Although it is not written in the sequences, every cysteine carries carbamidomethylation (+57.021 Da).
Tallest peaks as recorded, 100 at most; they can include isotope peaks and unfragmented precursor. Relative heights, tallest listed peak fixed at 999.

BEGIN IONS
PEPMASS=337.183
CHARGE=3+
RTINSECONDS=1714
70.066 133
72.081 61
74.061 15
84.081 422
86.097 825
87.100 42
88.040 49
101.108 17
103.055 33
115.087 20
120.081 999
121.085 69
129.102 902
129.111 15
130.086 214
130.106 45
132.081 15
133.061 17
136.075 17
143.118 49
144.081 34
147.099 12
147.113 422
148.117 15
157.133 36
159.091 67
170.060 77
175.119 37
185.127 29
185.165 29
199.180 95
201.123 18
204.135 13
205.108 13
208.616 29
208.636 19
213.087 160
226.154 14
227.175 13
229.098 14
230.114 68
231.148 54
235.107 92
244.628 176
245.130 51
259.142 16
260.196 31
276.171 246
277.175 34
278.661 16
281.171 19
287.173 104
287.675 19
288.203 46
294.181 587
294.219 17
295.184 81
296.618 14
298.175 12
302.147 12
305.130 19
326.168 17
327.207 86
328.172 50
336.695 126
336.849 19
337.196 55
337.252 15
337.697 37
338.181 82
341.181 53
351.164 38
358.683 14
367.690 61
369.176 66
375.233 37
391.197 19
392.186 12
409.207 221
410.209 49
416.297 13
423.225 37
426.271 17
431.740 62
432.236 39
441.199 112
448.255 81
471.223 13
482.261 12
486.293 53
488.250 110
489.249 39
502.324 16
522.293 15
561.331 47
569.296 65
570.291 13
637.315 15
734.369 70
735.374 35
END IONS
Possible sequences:
- FKPDIDFK, 99%
Molecular formula: C49H72N10O13; Calculated mass: 1008.5280 Da; Explained intensity: 74%; Cleavages seen: 7 of 7; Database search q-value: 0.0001; Protein match: Uncharacterized protein (PSYICH_LOCUS7784, A0A9P0GAI8); Position in protein: 60-67; Measured neutral mass: 1008.527 Da; Order taken from the database: none
Interpreted peaks: 70.066: P immonium, 74.061: y(1)^2, 84.081: K-NH3 immonium, 86.097: L/I immonium, 87.100: L/I immonium iso1, 88.040: D immonium, 101.108: K immonium, 120.081: F immonium, 121.085: F immonium iso1, 129.102: y(1)-H2O, 130.086: y(1)-NH3, 130.106: y(1)-H2O iso1, 147.113: y(1), 148.117: y(1) iso1, 205.108: y(3)^2, 213.087: int(PD), 226.154: int(KP), 244.628: b(4)^2, 245.130: b(4)^2 iso1, 259.142: b(2)-NH3, 276.171: b(2), 277.175: b(2) iso1, 294.181: y(2), 295.184: y(2) iso1, 326.168: int(PDI), 341.181: int(KPD), 358.683: b(6)^2, 367.690: y(6)^2, 391.197: y(3)-H2O, 392.186: y(3)-NH3, 409.207: y(3), 410.209: y(3) iso1, 423.225: y(7)-NH3^2, 431.740: y(7)^2, 441.199: int(PDID), 471.223: b(4)-NH3, 488.250: b(4), 489.249: b(4) iso1, 522.293: y(4), 637.315: y(5), 734.369: y(6), 735.374: y(6) iso1

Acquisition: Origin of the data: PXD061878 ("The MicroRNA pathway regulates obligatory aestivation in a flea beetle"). Sampled organism(s): Psylliodes chrysocephalus. The sample: material: whole body, adult females (pool of 4). Peptides were produced with trypsin as the protease. Instrument = Q Exactive; fragmentation = HCD.